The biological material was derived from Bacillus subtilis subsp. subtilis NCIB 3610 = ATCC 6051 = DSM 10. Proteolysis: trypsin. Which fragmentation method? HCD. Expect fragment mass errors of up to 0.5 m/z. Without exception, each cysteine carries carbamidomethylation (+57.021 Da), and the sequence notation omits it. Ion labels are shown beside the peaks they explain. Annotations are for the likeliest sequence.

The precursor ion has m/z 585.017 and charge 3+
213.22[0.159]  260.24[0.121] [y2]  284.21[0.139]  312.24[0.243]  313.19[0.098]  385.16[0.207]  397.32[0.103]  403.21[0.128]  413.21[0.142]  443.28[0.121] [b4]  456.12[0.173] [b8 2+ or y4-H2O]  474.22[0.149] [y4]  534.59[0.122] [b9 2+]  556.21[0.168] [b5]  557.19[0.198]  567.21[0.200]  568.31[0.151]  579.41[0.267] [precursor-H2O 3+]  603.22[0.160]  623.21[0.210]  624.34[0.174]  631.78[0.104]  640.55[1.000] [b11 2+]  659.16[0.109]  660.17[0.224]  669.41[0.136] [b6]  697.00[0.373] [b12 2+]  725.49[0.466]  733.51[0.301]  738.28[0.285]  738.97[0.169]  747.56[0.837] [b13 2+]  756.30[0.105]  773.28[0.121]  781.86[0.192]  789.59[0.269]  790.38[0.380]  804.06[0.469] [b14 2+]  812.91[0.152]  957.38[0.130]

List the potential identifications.
RSAQLLIERPDLTIK (secure, 99%)

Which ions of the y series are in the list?
y2 and y4.